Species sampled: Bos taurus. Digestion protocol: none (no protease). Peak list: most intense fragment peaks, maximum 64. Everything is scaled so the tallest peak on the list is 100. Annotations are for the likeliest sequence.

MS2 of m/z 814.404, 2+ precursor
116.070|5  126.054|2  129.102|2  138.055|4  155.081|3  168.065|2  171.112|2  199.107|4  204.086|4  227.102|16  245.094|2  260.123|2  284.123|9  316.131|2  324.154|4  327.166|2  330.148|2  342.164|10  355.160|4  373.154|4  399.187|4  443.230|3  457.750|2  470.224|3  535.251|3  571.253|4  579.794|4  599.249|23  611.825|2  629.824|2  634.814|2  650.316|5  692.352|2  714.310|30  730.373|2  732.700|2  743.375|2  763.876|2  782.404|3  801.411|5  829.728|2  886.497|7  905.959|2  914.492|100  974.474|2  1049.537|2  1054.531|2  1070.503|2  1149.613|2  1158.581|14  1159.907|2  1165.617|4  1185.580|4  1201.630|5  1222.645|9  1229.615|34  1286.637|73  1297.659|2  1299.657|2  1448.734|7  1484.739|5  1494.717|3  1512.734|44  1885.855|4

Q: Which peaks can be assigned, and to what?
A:
mz,ion
116.070,y1+
155.081,int(GP)
171.112,a2+
199.107,b2+
227.102,y2-H2O+
245.094,int(PM(ox))
284.123,int(GPE)
316.131,int(PM(ox)A)
324.154,y3-H2O+
330.148,b3+
342.164,y3+
355.160,int(AGPE)
373.154,int(PM(ox)AG)
399.187,y4+
443.230,b4+
457.750,b8++
470.224,y5+
579.794,b10++
599.249,y6-H2O+
634.814,b12-H2O++
650.316,y7-CH4SO+
692.352,b13++
714.310,y7+
730.373,b6+
763.876,y14++
782.404,p-CH4SO++
801.411,b7+
886.497,a8+
914.492,b8+
1054.531,y10+
1158.581,b10+
1165.617,b11-CH4SO+
1185.580,y11+
1201.630,a11+
1222.645,b12-CH4SO+
1229.615,b11+
1286.637,b12+
1448.734,b14-CH4SO+
1484.739,a14+
1494.717,b14-H2O+
1512.734,b14+

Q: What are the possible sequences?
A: TPMLMRALPM(ox)AGPEP, 99%

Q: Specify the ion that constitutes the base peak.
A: The ion b8+ accounts for m/z 914.492: the first 8 residues (TPMLMRAL), charge 1+.

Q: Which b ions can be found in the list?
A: b2, b3, b4, b6, b7, b8, b10, b11, b12, b13 and b14.

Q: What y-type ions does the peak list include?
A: y1, y3, y4, y5, y7, y10, y11 and y14.